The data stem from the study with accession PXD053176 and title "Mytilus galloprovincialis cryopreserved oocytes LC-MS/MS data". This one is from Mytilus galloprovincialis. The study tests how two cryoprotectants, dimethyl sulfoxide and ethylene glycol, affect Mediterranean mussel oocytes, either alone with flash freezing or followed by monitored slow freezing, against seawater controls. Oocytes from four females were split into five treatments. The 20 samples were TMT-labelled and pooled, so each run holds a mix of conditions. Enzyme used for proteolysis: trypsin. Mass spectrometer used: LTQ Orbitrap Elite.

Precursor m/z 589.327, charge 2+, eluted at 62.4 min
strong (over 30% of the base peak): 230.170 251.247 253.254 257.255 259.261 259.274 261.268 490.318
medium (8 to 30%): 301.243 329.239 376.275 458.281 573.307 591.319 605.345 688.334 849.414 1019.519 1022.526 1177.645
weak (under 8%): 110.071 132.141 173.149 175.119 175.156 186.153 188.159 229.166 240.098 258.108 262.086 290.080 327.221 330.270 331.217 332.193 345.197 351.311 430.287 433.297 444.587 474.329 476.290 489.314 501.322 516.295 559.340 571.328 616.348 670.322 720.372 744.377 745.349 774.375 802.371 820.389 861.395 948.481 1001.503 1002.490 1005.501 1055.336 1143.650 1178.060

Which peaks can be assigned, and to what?
376.275 (y1), 433.297 (y2), 490.318 (y3), 605.345 (y4), 720.372 (y5), 849.414 (y6), 329.239 (b1), 458.281 (b2), 573.307 (b3), 688.334 (b4), 745.349 (b5), 802.371 (b6), 670.322 (b4-H2O), 301.243 (a1), 430.287 (a2), 1177.645 (precursor), 230.170 (intact tag)

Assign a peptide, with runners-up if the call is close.
[TMT6plex]-VEDN[Deamidated]GGK[TMT6plex] (confident)

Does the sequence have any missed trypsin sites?
Zero.

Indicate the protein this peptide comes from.
Alpha-1,4 glucan phosphorylase (MGAL_10B047227, A0A8B6CW94), residues 208 to 214; the same sequence is also encoded elsewhere (other genes: 1).

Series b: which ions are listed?
b1, b2, b3, b4, b5 and b6.